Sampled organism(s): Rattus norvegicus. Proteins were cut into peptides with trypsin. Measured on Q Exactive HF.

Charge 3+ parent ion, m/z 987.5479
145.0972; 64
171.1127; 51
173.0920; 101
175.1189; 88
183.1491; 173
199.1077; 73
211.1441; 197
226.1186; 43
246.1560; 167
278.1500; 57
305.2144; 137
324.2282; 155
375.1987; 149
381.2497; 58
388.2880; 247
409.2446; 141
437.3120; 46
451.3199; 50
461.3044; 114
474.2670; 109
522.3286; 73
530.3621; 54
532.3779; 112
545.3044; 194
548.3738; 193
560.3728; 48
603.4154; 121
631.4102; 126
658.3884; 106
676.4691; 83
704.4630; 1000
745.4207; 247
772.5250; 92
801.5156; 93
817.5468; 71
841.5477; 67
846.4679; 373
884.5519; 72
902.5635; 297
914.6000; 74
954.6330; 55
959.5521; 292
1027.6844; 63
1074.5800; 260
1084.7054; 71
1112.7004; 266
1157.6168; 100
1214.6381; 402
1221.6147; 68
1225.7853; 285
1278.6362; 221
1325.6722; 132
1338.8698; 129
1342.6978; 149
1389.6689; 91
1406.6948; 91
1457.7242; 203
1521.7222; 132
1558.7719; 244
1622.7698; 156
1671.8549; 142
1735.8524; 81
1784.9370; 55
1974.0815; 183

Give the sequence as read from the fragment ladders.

The 3+ precursor at m/z 987.5479 corresponds to a neutral mass of 2959.622 Da.

y ions in order from the C-terminus, measured from water plus a proton (19.018):
y1 175.1189: +156.1011 = R
y2 246.1560: +71.0371 = A
y3 375.1987: +129.0427 = E
y4 474.2670: +99.0683 = V
y5 545.3044: +71.0374 = A
y6 658.3884: +113.0840 = L/I
y7 745.4207: +87.0323 = S
y8 846.4679: +101.0472 = T
y9 959.5521: +113.0842 = L/I
y10 1074.5800: +115.0279 = D
y11 1221.6147: +147.0347 = M(+15.99)
y12 1278.6362: +57.0215 = G
y13 1406.6948: +128.0586 = Q
y14 1521.7222: +115.0274 = D
y15 1622.7698: +101.0476 = T
y16 1735.8524: +113.0826 = L/I
MH+ minus the last y ion: 1224.78 = unidentified residues

The b series goes from the N-terminus, and its starting value is a proton (1.007):
b2 173.0920: +172.0847 = perhaps A + T (order unknown)
b4 704.4630: +531.3710 = perhaps K(+304.21) + V (order unknown)
b5 801.5156: +97.0526 = P
b6 902.5635: +101.0479 = T
b8 1112.7004: +210.1369 = perhaps L/I + P (order unknown)
b9 1225.7853: +113.0849 = L/I
b10 1338.8698: +113.0845 = L/I

Reading, N- to C-terminus: [172.0847 Da][531.3710 Da]PT[210.1369 Da]LLTDQGM[+15.9949]DLTSLAVEAR (unresolved stretches are given as masses). Read L as L or I.

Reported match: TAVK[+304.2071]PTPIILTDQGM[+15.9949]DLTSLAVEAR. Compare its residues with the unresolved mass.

172.0847: TA, 172.085 by calculation
531.3710: VK[+304.2071], 531.371 by calculation
210.1369: PI, 210.137 by calculation
Calculated mass 2959.622 Da; observed 2959.622 Da.

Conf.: 99%
Fragment assignments: b4 (704.4630) | y12-CH4SO (1214.6381) | y8 (846.4679) | b6 (902.5635) | y9 (959.5521) | b9 (1225.7853) | b8 (1112.7004) | y10 (1074.5800) | y7 (745.4207) | y15-CH4SO (1558.7719) | y12 (1278.6362) | y14-CH4SO (1457.7242) | int PI (211.1441) | y5 (545.3044) | int PI-CO (183.1491) | y2 (246.1560) | y15 (1622.7698) | int PII (324.2282) | y13-CH4SO (1342.6978) | y3 (375.1987) | y16-CH4SO (1671.8549) | int PTPI (409.2446) | cleaved tag (305.2144) | y14 (1521.7222) | b10 (1338.8698) | int K[+304.2071]PT (631.4102) | int AVK[+304.2071] (603.4154) | int VK[+304.2071] (532.3779) | y4 (474.2670) | y6 (658.3884) | b2 (173.0920) | y11-CH4SO (1157.6168) | b5 (801.5156) | y13 (1406.6948) | y13-NH3 (1389.6689) | y1 (175.1189) | a4 (676.4691) | y16 (1735.8524) | int PT (199.1077) | int PTPII (522.3286) | b6-H2O (884.5519) | a8 (1084.7054) | y11 (1221.6147) | a2 (145.0972) | y17-CH4SO (1784.9370) | int K[+304.2071]P (530.3621) | int AV (171.1127) | int PIIL (437.3120)